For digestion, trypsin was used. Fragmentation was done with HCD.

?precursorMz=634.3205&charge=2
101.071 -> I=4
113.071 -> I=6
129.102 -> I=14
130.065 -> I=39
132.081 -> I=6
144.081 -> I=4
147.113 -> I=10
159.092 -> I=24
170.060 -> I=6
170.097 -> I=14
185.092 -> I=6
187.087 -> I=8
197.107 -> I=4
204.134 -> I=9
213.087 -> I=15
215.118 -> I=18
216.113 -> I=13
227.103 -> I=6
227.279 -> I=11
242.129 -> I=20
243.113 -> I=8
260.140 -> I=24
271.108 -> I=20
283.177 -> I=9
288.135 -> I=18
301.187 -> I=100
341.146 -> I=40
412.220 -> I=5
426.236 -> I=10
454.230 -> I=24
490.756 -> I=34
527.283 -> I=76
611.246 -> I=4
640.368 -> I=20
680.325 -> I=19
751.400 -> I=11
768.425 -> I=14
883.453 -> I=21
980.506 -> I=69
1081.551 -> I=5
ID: WTPDQLPEPGK
Estimated probability: 0.99
Error: +1.6 ppm
Bonds covered: 9 of 10
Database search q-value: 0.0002
Specificity: one end was not made by the enzyme
Stretches of unproven order: P7-E8
Fragment ions:
101.071 imm(Q)
129.102 y1-H2O
147.113 y1
159.092 imm(W)
185.092 internal PD-CO
204.134 y2
213.087 internal PD
227.103 internal PE
260.140 a2
283.177 y3-H2O
288.135 b2
301.187 y3
341.146 internal PDQ
412.220 y4-H2O
454.230 internal PDQL
490.756 y9++
527.283 y5
611.246 b5-NH3
640.368 y6
680.325 internal PDQLPE
751.400 y7-NH3
768.425 y7
883.453 y8
980.506 y9
1081.551 y10